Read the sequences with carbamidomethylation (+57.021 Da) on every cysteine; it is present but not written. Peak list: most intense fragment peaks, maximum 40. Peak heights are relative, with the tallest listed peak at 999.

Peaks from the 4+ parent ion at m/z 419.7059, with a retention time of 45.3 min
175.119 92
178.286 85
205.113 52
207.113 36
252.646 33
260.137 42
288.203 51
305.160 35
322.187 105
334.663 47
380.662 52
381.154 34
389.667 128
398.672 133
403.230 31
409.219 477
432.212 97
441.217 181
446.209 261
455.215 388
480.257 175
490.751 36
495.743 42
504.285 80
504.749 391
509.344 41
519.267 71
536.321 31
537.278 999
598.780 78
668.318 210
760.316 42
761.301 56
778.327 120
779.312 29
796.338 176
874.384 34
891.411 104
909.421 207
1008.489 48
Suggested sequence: QHHYETIVMGASFR
Probability: 99%
Mods: none
Chemical formula: C74H110N22O21S
Bond coverage: 8 of 13
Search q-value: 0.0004
Species: Escherichia coli
Neutral mass: 1674.794 Da
Stretches of unproven order: Q1-T6
Fragment assignments: y(1) = 175.119; y(3)²⁺ = 205.113; y(5)-H2O²⁺ = 260.137; y(2)-NH3 = 305.160; y(2) = 322.187; y(6)²⁺ = 334.663; b(6)-H2O²⁺ = 389.667; b(6)²⁺ = 398.672; y(3) = 409.219; b(7)-H2O²⁺ = 446.209; b(7)²⁺ = 455.215; y(4) = 480.257; b(8)-H2O²⁺ = 495.743; b(8)²⁺ = 504.749; y(5)-H2O = 519.267; y(5) = 537.278; b(10)²⁺ = 598.780; y(6) = 668.318; b(6)-H2O = 778.327; b(6)-NH3 = 779.312; b(6) = 796.338; b(7)-H2O = 891.411; b(7) = 909.421; b(8) = 1008.489

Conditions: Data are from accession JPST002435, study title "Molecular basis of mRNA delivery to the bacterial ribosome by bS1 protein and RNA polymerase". Species of origin: Escherichia coli. Experimental condition: fraction: peptide SEC fraction 11. The proteins had been digested by trypsin. Tandem mass spectra were obtained on Orbitrap Fusion Lumos.